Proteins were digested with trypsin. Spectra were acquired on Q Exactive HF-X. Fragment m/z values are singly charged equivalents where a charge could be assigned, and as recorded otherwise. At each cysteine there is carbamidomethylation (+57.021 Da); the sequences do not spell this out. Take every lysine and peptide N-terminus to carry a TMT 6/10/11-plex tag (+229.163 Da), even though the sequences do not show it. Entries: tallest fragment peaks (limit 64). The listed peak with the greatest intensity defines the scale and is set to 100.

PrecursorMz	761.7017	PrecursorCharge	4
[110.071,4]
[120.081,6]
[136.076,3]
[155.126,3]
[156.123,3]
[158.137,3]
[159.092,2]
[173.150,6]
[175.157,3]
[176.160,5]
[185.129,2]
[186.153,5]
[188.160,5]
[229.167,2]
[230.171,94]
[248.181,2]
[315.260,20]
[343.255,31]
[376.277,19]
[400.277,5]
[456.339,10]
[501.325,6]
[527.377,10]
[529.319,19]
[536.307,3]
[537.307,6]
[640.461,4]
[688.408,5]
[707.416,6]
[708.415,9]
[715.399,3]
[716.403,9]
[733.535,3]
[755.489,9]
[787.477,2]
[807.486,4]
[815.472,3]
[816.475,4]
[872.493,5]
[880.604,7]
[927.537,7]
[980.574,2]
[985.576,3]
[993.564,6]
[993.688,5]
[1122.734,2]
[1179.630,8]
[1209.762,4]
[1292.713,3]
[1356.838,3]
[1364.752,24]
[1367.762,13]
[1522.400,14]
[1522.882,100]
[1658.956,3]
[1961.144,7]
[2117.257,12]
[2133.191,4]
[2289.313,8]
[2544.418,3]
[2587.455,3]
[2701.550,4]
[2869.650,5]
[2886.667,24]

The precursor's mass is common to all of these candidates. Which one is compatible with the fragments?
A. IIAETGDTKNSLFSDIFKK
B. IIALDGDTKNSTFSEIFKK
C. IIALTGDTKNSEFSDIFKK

B, namely IIALDGDTKNSTFSEIFKK.

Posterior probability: 99%
Peaks accounted for: 120.081 imm. F | 230.171 tag ion | 315.260 a1 | 343.255 b1 | 376.277 y1 | 456.339 b2 | 527.377 b3 | 640.461 b4 | 733.535 y2 | 755.489 b5 | 880.604 y3 | 927.537 b7 | 993.688 y4 | 1122.734 y5 | 1209.762 y6 | 1356.838 y7 | 1522.400 p^2 | 1658.956 y10 | 2117.257 y12 | 2289.313 y14 | 2701.550 y18